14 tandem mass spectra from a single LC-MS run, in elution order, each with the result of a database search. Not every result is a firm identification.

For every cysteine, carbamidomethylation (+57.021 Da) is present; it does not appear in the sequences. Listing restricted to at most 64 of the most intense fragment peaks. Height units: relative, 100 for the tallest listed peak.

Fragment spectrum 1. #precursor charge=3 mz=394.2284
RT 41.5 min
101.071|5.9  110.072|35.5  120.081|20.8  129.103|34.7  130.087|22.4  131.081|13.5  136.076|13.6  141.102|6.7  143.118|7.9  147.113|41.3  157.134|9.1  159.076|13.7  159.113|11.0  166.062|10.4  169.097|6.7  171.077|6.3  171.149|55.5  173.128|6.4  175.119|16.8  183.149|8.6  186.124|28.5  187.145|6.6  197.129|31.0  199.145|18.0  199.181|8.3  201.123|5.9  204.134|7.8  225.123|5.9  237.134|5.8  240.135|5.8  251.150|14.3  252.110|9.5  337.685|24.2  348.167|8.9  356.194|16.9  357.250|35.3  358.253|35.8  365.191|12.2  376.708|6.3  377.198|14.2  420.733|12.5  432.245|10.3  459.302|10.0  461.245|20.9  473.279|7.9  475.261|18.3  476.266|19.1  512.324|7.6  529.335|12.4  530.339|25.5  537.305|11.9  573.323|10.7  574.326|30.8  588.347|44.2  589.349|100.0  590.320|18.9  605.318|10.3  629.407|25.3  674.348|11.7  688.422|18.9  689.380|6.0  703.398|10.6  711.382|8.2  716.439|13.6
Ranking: {"ILNHIASPSTK": "confident, 99%"}
Formula: C52H89N15O16; Precursor error: +1.9 ppm
Matched peaks: 110.072 (Imm-H), 129.103 (y1-H2O), 130.087 (y1-NH3), 147.113 (y1), 199.181 (a2), 420.733 (y8^2), 432.245 (y4), 590.320 (y6), 703.398 (y7)

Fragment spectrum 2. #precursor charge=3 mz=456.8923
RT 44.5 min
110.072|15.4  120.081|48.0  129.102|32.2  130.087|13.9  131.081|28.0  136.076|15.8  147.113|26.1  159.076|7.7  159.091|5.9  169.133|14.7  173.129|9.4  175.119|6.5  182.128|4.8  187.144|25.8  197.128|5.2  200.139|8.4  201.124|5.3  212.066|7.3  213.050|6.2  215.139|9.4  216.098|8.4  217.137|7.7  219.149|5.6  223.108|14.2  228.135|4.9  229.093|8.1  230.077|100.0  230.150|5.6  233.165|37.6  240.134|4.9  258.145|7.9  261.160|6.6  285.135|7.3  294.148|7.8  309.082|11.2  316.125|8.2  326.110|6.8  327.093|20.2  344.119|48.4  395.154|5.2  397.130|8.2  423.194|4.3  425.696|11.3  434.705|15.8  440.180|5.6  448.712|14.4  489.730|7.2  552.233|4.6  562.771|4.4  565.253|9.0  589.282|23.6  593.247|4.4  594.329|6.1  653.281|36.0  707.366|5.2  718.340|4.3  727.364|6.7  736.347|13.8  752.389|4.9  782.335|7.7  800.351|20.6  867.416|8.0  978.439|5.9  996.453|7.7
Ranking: {"SATLEDGTGDKFK": "confident, 99%"}
Formula: C58H93N15O23; Precursor error: -1.3 ppm
Matched peaks: 120.081 (Imm-F), 129.102 (y1-H2O), 130.087 (y1-NH3), 131.081 (a2), 147.113 (y1), 159.076 (b2), 216.098 (int. GTG), 425.696 (y8-NH3^2), 489.730 (y9-H2O^2), 594.329 (y5), 752.389 (y7), 867.416 (y8), 978.439 (y9-H2O), 996.453 (y9)

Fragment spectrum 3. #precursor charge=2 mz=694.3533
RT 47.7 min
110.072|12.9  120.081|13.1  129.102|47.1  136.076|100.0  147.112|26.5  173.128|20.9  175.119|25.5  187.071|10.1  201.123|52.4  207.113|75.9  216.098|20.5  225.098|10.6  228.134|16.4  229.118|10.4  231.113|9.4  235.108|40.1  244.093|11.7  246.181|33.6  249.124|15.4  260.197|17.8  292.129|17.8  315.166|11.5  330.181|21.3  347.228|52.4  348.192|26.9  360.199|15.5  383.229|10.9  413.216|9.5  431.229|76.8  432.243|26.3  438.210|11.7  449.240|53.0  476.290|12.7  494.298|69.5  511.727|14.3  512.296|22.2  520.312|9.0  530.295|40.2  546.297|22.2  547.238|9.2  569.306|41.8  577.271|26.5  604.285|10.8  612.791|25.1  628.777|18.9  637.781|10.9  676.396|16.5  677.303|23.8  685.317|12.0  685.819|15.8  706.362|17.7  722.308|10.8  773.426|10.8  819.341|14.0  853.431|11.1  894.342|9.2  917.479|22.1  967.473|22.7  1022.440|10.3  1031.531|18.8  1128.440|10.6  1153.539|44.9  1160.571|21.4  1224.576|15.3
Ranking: {"INENGSNLSVGQR": "fairly confident, 90%"}
Formula: C55H94N20O22; Precursor error: +5.0 ppm
Matched peaks: 175.119 (y1), 228.134 (b2), 360.199 (y3), 546.297 (y5), 773.426 (y7), 917.479 (y9), 1031.531 (y10), 1160.571 (y11)

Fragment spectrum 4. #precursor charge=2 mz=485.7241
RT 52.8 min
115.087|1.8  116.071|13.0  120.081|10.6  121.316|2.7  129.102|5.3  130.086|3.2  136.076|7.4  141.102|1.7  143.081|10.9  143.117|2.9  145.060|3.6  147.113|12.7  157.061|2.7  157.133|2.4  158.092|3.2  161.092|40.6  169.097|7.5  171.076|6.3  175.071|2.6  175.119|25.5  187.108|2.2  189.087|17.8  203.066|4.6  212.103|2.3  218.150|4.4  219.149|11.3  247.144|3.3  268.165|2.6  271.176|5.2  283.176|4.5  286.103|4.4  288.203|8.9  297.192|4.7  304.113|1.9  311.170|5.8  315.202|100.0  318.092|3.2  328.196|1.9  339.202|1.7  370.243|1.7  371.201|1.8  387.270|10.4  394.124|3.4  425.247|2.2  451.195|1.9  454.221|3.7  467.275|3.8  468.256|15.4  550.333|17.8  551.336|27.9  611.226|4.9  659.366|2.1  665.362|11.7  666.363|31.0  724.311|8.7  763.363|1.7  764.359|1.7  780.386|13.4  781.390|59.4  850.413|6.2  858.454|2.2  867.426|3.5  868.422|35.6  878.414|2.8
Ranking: {"FVLCGSCK": "fairly confident, 90%"}
Formula: C41H67N11O12S2; Precursor error: -7.8 ppm
Matched peaks: 120.081 (Imm-F), 129.102 (y1-H2O), 130.086 (y1-NH3), 147.113 (y1), 219.149 (a2), 247.144 (b2), 451.195 (y4), 611.226 (y5), 724.311 (y6)

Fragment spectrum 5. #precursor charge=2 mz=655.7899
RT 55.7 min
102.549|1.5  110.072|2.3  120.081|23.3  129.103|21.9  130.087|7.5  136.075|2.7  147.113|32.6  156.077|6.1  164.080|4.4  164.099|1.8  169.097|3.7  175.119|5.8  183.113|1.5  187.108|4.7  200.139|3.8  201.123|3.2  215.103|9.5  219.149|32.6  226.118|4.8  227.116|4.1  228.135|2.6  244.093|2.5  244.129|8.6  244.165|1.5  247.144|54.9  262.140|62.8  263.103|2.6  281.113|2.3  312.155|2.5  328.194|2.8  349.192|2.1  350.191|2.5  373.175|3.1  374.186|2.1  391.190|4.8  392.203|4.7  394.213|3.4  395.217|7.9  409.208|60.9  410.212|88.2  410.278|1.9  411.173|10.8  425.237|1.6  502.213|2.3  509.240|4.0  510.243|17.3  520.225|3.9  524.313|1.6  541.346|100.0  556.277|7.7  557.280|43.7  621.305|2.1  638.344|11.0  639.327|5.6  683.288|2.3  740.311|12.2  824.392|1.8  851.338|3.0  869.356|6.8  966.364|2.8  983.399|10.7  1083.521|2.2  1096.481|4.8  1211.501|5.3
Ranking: {"VDLNEGYEEDK": "confident, 99%"}
Formula: C55H83N13O24; Precursor error: -1.6 ppm
Matched peaks: 129.103 (y1-H2O), 130.087 (y1-NH3), 136.075 (Imm-Y), 147.113 (y1), 187.108 (a2), 215.103 (b2), 244.129 (y2-H2O), 262.140 (y2), 373.175 (y3-H2O), 502.213 (y4-H2O), 520.225 (y4), 683.288 (y5), 740.311 (y6), 851.338 (y7-H2O), 869.356 (y7), 966.364 (y8-NH3), 983.399 (y8), 1096.481 (y9), 1211.501 (y10)

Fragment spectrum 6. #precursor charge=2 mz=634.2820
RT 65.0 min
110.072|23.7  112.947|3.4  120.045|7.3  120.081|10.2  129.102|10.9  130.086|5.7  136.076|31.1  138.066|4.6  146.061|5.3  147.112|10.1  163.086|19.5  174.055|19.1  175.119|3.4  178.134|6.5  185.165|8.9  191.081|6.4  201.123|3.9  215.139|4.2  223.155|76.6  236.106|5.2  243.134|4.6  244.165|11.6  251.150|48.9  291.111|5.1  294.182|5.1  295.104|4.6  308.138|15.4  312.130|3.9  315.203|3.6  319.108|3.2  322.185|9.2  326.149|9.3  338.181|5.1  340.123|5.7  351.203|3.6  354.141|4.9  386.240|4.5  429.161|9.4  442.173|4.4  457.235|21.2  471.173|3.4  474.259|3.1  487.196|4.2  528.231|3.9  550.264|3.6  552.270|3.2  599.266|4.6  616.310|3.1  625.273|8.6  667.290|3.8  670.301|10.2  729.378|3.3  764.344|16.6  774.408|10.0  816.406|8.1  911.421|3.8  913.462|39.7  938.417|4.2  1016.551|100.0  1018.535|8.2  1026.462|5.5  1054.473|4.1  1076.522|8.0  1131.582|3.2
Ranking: {"QGGNFPDEEFK": "fairly confident, 90%"}
Formula: C56H78N14O20; Precursor error: -1.8 ppm
Matched peaks: 120.081 (Imm-F), 129.102 (y1-H2O), 130.086 (y1-NH3), 147.112 (y1), 294.182 (y2), 340.123 (b4-NH3), 487.196 (b5-NH3), 552.270 (y4), 625.273 (p-H2O^2), 667.290 (y5), 764.344 (y6), 911.421 (y7)

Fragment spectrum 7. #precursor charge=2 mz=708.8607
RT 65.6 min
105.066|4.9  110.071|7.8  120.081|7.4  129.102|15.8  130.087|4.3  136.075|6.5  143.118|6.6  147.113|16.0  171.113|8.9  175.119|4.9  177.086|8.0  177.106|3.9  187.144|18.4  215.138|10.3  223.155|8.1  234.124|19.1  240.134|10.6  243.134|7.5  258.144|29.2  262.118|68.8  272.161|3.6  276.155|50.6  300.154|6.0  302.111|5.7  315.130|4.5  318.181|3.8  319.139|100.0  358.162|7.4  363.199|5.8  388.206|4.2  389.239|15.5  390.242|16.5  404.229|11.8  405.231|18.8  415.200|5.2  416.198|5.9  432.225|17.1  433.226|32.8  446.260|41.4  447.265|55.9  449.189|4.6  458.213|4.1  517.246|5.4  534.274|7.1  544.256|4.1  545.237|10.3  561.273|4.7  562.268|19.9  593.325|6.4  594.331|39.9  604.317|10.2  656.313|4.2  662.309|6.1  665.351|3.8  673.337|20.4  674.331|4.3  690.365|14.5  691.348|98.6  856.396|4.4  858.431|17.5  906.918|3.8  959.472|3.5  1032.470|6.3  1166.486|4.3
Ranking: {"VALNNNSPDIMTK": "tentative, 50%", "none of these": "tentative, 50%"}
Matched peaks: 129.102 (y1-H2O), 130.087 (y1-NH3), 143.118 (a2), 147.113 (y1), 171.113 (b2)

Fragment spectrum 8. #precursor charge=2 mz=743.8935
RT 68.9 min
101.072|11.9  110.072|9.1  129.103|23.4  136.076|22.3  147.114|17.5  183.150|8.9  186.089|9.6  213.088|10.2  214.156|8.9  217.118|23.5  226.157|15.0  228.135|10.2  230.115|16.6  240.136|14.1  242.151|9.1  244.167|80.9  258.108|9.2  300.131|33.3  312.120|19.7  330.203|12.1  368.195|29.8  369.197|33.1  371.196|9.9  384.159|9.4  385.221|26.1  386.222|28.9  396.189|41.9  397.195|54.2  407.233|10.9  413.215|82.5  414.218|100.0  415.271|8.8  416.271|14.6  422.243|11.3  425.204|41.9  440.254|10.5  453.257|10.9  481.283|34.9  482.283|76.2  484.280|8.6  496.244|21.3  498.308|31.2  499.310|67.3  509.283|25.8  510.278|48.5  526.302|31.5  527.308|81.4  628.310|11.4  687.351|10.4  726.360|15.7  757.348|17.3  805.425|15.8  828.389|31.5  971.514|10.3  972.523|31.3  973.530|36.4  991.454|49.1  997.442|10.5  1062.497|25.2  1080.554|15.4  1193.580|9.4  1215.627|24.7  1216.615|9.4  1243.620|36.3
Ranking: {"LPPRPEDFQYPK": "fairly confident, 90%"}
Formula: C70H103N17O19; Precursor error: +7.3 ppm
Matched peaks: 101.072 (Imm-Q), 129.103 (y1-H2O), 136.076 (Imm-Y), 147.114 (y1), 183.150 (a2), 226.157 (y2-H2O), 244.167 (y2), 407.233 (y3), 687.351 (y11^2), 805.425 (b7), 1080.554 (b9), 1215.627 (a10), 1243.620 (b10)

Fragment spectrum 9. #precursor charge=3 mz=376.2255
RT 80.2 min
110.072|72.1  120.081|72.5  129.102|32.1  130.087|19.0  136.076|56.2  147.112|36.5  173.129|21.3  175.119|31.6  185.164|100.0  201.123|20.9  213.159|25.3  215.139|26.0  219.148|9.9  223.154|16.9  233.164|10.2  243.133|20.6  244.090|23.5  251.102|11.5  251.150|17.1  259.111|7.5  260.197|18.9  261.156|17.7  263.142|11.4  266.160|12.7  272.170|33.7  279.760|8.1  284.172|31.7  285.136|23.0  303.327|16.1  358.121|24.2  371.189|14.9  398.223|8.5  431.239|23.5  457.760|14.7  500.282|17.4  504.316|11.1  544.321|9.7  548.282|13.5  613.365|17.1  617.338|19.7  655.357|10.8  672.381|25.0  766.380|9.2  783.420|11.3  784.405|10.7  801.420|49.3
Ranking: {"IVIEQIFHK": "confident, 99%"}
Formula: C54H87N13O13; Precursor error: +0.0 ppm
Matched peaks: 110.072 (Imm-H), 120.081 (Imm-F), 129.102 (y1-H2O), 130.087 (y1-NH3), 147.112 (y1), 185.164 (a2), 213.159 (b2), 215.139 (int. IE-CO), 243.133 (int. IE), 266.160 (y2-H2O), 284.172 (y2), 285.136 (int. FH), 371.189 (int. IEQ), 431.239 (y3), 457.760 (y7^2), 544.321 (y4), 655.357 (y5-NH3), 672.381 (y5), 783.420 (y6-H2O), 784.405 (y6-NH3), 801.420 (y6)

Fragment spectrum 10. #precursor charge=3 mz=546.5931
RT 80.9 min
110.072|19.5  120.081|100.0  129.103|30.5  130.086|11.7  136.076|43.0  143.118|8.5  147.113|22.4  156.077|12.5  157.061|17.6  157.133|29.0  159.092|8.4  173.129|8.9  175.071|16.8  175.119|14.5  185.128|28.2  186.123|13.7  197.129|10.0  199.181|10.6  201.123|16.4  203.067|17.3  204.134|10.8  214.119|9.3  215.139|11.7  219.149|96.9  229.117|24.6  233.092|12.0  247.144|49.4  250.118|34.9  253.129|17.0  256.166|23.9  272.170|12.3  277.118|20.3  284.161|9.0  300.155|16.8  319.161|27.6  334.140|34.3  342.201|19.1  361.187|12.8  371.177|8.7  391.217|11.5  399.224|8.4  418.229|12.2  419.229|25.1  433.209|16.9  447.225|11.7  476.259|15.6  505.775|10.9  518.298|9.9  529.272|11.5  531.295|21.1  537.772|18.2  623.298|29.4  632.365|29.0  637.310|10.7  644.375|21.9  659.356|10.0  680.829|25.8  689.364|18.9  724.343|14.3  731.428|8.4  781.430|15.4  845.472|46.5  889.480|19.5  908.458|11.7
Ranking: {"NYSSEFEHLVQER": "confident, 99%"}
Formula: C71H104N20O25; Precursor error: +5.7 ppm
Matched peaks: 110.072 (Imm-H), 120.081 (Imm-F), 136.076 (Imm-Y), 175.119 (y1), 250.118 (a2), 391.217 (y6^2), 447.225 (y7-NH3^2), 529.272 (y8^2), 531.295 (y4), 637.310 (y10^2), 644.375 (y5), 680.829 (y11^2), 781.430 (y6)

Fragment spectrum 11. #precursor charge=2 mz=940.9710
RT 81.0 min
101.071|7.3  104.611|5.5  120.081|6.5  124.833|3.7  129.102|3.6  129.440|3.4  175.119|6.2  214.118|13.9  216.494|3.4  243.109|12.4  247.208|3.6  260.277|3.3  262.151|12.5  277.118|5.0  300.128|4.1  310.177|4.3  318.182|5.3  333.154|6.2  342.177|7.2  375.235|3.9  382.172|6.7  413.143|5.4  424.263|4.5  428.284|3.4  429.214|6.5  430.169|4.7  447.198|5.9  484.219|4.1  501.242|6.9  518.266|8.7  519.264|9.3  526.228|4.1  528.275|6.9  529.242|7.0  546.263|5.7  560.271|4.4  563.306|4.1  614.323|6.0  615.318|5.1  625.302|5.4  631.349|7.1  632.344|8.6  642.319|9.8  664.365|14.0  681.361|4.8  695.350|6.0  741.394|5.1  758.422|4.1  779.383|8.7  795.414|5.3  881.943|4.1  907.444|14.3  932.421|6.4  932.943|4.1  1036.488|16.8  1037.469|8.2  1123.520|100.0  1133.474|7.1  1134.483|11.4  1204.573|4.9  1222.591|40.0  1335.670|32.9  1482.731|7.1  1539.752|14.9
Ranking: {"VNQGFLVSEQDTSTISR": "confident, 98%"}
Formula: C79H129N23O30; Precursor error: -0.1 ppm
Matched peaks: 101.071 (Imm-Q), 120.081 (Imm-F), 175.119 (y1), 214.118 (b2), 243.109 (int. NQ), 262.151 (y2), 300.128 (int. NQG), 318.182 (int. GFL), 333.154 (int. QGF), 342.177 (b3), 375.235 (y3), 382.172 (b4-NH3), 447.198 (int. NQGF), 529.242 (b5-NH3), 546.263 (b5), 563.306 (y5), 642.319 (b6-NH3), 664.365 (y6), 741.394 (b7-NH3), 758.422 (b7), 779.383 (y7), 907.444 (y8), 1036.488 (y9), 1123.520 (y10), 1204.573 (y11-H2O), 1222.591 (y11), 1335.670 (y12), 1482.731 (y13), 1539.752 (y14)

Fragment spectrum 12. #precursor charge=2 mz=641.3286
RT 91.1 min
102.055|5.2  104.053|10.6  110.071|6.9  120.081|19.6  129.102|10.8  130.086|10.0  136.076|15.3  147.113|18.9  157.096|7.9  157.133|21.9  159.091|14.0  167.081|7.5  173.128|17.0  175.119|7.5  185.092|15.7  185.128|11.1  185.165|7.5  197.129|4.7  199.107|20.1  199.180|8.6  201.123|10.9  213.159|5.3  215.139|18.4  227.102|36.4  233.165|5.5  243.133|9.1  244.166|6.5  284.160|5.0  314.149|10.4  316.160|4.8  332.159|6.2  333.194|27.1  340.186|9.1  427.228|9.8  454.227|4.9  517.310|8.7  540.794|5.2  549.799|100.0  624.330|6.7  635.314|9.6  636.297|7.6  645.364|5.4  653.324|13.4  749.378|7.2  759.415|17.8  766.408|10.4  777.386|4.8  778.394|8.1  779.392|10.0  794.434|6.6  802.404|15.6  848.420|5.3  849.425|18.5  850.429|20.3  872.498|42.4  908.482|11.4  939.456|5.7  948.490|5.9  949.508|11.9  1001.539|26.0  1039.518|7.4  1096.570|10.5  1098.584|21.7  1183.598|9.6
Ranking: {"ELMNGLSNLYK": "fairly confident, 90%"}
Formula: C56H92N14O18S; Precursor error: -0.6 ppm
Matched peaks: 102.055 (a1), 104.053 (Imm-M), 129.102 (y1-H2O), 130.086 (y1-NH3), 136.076 (Imm-Y), 147.113 (y1), 215.139 (a2), 243.133 (b2), 624.330 (y5), 794.434 (y7), 908.482 (y8), 1039.518 (y9)

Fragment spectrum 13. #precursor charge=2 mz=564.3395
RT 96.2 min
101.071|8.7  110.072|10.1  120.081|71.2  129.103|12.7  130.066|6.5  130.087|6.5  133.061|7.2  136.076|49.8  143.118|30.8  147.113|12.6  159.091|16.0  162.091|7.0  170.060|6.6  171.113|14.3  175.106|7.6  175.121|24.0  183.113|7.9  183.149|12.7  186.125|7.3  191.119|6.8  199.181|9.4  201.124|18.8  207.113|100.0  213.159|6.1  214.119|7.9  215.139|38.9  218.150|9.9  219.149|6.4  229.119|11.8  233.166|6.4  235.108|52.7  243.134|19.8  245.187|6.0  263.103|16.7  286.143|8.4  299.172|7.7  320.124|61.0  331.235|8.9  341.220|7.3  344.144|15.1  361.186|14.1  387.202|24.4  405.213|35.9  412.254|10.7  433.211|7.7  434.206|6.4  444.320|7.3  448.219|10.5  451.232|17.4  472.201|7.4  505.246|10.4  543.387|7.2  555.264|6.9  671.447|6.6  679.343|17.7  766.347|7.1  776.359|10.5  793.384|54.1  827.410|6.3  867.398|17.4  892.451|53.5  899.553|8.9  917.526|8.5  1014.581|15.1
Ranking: {"LDDLQVILAK": "fairly confident, 90%"}
Formula: C51H90N12O16; Precursor error: +4.1 ppm
Matched peaks: 101.071 (Imm-Q), 129.103 (y1-H2O), 130.087 (y1-NH3), 147.113 (y1), 201.124 (a2), 218.150 (y2), 229.119 (b2), 331.235 (y3), 344.144 (b3), 444.320 (y4), 543.387 (y5), 671.447 (y6), 899.553 (y8), 1014.581 (y9)

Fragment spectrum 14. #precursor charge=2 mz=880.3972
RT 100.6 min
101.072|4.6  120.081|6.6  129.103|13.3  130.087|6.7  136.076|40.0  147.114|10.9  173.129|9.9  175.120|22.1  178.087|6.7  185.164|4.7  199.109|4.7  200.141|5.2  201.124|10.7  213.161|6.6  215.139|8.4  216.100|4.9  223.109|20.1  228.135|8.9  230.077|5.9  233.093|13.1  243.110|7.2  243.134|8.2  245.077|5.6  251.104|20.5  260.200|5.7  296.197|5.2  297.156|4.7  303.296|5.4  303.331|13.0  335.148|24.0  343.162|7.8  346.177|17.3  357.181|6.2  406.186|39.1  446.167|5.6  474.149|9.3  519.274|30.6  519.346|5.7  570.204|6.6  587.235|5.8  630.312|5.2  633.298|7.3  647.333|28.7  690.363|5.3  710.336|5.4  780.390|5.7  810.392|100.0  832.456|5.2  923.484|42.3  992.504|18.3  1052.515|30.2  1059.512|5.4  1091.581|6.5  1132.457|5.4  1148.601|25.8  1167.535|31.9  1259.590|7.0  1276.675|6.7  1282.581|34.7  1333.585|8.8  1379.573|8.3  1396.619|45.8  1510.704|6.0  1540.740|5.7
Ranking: {"YSLNDDEIYQLACR": "confident, 99%"}
Formula: C75H114N20O27S; Precursor error: -4.8 ppm
Matched peaks: 101.072 (Imm-Q), 136.076 (Imm-Y), 173.129 (int. SL-CO), 175.120 (y1), 200.141 (int. LN-CO), 201.124 (int. SL), 215.139 (int. EI-CO), 223.109 (a2), 228.135 (int. LN), 230.077 (int. ND), 233.093 (b2-H2O), 243.134 (int. EI), 245.077 (int. DE), 251.104 (b2), 335.148 (y2), 343.162 (int. LND), 346.177 (b3-H2O), 406.186 (y3), 474.149 (int. NDDE), 519.274 (y4), 630.312 (y5-NH3), 647.333 (y5), 810.392 (y6), 923.484 (y7), 1052.515 (y8), 1167.535 (y9), 1282.581 (y10), 1379.573 (y11-NH3), 1396.619 (y11)

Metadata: Digestion of the proteins employed trypsin. Fragmented using HCD.